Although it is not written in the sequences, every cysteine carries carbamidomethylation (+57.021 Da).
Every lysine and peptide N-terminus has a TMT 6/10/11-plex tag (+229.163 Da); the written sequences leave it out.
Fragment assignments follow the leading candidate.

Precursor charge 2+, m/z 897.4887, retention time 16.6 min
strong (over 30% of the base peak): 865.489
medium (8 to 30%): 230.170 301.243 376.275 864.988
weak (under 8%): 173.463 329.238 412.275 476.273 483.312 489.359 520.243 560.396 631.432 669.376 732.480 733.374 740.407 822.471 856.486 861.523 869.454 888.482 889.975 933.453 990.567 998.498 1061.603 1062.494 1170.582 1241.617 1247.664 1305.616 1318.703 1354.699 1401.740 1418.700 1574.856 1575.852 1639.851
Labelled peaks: {"y1 +K": 376.275, "y2 +I": 489.359, "y3 +A": 560.396, "y4 +A": 631.432, "y5 +T": 732.480, "y6 +E": 861.523, "y7 +E": 990.567, "y8 +A": 1061.603, "y10 +GE": 1247.664, "y11 +A": 1318.703, "b1 +V": 329.238, "b2 +M[+15.9949]": 476.273, "b5 +AGE": 733.374, "b7 +AE": 933.453, "b8 +E": 1062.494, "b11 +TAA": 1305.616, "b12 +I": 1418.700, "y12-CH4SO": 1401.740, "b2-CH4SO": 412.275, "b3-CH4SO": 483.312, "b5-CH4SO": 669.376, "b6-CH4SO": 740.407, "b7-CH4SO": 869.454, "b8-CH4SO": 998.498, "b10-CH4SO": 1170.582, "b11-CH4SO": 1241.617, "b12-CH4SO": 1354.699, "a1": 301.243, "parent-CH4SO²⁺": 865.489, "parent-H2O²⁺": 888.482, "cleaved tag": 230.170}
Best hit: VM[+15.9949]AGEAEETAAIK - confident, 99%
Molecular formula: C71[13C]8H134N16[15N]2O26S; Precursor error: -1.0 ppm; Intensity explained: 87%; Bond coverage: 11 of 12; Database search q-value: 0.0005; Organism: Chaetomium thermophilum; Neutral mass: 1792.963 Da

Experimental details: The biological source of the sample is Thermochaetoides thermophila. The sample: strain: CGMCC 3.17990; material: mycelium; medium: CCM medium; time: 3 days growth; temperature: 30, 50 and 55 °C mixed in one TMT set; fraction: 5. The digest was prepared with trypsin. Instrument: Q Exactive Plus, HCD.